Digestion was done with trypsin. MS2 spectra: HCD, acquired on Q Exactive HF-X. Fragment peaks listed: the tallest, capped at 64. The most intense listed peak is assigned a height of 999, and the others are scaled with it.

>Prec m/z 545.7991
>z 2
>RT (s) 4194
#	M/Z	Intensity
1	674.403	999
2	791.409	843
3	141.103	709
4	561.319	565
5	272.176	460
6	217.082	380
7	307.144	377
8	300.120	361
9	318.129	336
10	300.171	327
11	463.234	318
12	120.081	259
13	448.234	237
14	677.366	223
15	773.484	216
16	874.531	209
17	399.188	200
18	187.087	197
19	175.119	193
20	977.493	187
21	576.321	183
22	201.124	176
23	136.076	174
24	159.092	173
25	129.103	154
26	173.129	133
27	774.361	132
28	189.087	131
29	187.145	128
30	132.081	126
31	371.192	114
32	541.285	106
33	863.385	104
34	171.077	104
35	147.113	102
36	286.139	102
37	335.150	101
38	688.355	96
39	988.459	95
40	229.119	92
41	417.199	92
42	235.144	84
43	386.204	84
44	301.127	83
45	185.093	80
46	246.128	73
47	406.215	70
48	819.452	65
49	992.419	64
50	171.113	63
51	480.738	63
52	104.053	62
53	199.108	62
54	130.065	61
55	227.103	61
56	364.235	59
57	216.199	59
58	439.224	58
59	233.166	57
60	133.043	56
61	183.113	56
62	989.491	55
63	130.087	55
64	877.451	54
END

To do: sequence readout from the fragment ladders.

Taking the precursor at m/z 545.7991 with its charge of 2+, we get a neutral mass of 1089.584 Da.

Beginning at water plus a proton (19.018), read the y ions from the C-terminus:
y1 175.119: +156.101 = R
y2 335.150: +160.031 = C(+57.02)
y3 448.234: +113.084 = L/I
y4 561.319: +113.085 = L/I
y5 674.403: +113.084 = L/I
From the end of the y ladder to the whole peptide (MH+): 416.19 = residues left unassigned

b series read N-terminus first; origin at a proton (1.007):
b2 217.082: +216.075 = a gap that may be D + T, or E + S (this step gives no order)
b3 318.129: +101.047 = T
b4 417.199: +99.070 = V

These singly charged ions give only part of the sequence: <216.075>TVLLLC[+57.0215]R. Any L could be I.

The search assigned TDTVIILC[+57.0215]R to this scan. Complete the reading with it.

Gap 216.075 -> TD (216.075)
Peptide mass: 1089.585 Da (calculated).

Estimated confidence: 99%
Annotation: 133.043 is C(cam) immonium, 175.119 is y1, 189.087 is a2, 217.082 is b2, 300.120 is b3-H2O, 318.129 is b3, 335.150 is y2, 399.188 is b4-H2O, 417.199 is b4, 448.234 is y3, 561.319 is y4, 674.403 is y5
Another precursor seems to contribute: LWNTLGVC[+57.0215]K, 2+, precursor 545.79. Ions: 147.113 is y1, 300.171 is b2, 307.144 is y2, 406.215 is y3, 463.234 is y4, 576.321 is y5, 677.366 is y6, 791.409 is y7, 977.493 is y8